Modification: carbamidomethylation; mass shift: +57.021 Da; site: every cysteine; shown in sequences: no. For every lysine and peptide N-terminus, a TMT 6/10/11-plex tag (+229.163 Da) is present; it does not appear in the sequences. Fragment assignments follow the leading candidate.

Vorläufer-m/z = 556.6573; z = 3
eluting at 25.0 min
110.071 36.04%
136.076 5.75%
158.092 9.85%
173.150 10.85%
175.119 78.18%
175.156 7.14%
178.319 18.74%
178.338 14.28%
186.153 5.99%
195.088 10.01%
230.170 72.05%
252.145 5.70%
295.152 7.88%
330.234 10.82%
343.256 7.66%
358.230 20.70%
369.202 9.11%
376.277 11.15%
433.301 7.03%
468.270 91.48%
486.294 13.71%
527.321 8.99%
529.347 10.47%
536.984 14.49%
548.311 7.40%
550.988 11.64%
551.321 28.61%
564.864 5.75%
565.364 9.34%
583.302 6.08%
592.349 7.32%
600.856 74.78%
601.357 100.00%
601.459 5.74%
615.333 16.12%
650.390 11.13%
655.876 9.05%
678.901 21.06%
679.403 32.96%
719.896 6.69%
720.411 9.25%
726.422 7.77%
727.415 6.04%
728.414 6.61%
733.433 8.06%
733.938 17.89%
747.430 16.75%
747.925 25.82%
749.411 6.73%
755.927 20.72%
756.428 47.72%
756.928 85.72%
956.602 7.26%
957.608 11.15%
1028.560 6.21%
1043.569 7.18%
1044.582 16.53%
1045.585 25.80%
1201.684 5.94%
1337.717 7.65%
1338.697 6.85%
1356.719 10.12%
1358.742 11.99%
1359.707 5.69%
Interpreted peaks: 175.12 y1 +R; 369.20 y3 +GH; 468.27 y4 +V; 583.30 y5 +D; 527.32 y7²⁺ +LK; 655.88 y9²⁺ +QE; 358.23 b1 +Q; 486.29 b2 +Q; 615.33 b3 +E; 728.41 b4 +L; 600.86 b6²⁺ +KD; 650.39 b7²⁺ +V; 678.90 b8²⁺ +G; 747.43 b9²⁺ +H; 158.09 y1-NH3; 295.15 y2-NH3; 330.23 a1; 550.99 precursor-NH3³⁺; 110.07 imm H; 230.17 intact tag; 601.36 b6²⁺ M+1; 679.40 b8²⁺ M+1; 747.93 b9²⁺ M+1
Suggested sequence: QQELKDVGHR
Match probability: 99%
Share of listed intensity explained: 56%
Protein: Catenin alpha-1 (CTNNA1, P35221)
Residues: 195-204
Species: Homo sapiens
Observed mass: 1666.950 Da

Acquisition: The analysed material came from Homo sapiens. The sample: material: cultured cells. Enzymatic digestion was performed using trypsin. Setup: Orbitrap Fusion Lumos, HCD.